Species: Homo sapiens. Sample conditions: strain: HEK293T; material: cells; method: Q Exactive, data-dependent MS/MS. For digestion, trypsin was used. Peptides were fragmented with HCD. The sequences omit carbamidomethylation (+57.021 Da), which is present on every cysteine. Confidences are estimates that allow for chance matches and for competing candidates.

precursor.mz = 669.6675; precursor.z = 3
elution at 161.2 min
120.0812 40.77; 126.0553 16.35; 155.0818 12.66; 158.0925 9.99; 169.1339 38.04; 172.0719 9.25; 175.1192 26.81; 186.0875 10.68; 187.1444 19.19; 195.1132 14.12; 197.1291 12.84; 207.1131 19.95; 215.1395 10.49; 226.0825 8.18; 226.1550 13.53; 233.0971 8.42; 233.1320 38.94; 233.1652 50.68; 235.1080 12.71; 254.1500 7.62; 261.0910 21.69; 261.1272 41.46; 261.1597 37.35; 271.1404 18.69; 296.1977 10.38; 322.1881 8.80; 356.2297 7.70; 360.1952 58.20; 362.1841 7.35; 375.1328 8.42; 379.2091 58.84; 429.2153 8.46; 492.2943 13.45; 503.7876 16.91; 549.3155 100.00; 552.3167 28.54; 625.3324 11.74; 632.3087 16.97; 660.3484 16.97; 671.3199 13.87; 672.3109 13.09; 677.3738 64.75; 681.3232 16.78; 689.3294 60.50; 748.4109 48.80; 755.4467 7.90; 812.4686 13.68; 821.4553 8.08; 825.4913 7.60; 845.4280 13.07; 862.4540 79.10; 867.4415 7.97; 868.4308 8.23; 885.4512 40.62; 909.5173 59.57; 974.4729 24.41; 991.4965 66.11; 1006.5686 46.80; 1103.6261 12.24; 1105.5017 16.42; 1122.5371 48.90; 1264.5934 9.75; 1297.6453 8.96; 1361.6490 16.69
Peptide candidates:
  M[+15.9949]LVSGQGPVMENAQGLGFR: secure, 99%
Mods: oxidation on M1
Molecular formula: C85H139N25O27S2
Calculated mass: 2005.9714 Da
Intensity explained: 66%
From protein: Haloacid dehalogenase-like hydrolase domain-containing 5 (HDHD5, Q9BXW7)
Residues: 134-152
Order taken from the database: M1-L2, S4-Q6, P8-V9
Ions assigned:
mz,ion
175.1192,y1
322.1881,y2
379.2091,y3
492.2943,y4
549.3155,y5
677.3738,y6
748.4109,y7
862.4540,y8
991.4965,y9
1122.5371,y10
261.1272,b2
360.1952,b3
632.3087,b6
689.3294,b7
885.4512,b9
158.0925,y1-NH3
362.1841,y3-NH3
660.3484,y6-NH3
845.4280,y8-NH3
974.4729,y9-NH3
1105.5017,y10-NH3
197.1291,b2-CH4SO
296.1977,b3-CH4SO
429.2153,b4-H2O
625.3324,b7-CH4SO
671.3199,b7-H2O
821.4553,b9-CH4SO
867.4415,b9-H2O
868.4308,b9-NH3
233.1320,a2
155.0818,internal GP
186.0875,internal GQ
233.0971,internal ME-CO
254.1500,internal GPV
261.0910,internal ME
375.1328,internal MEN
120.0812,F immonium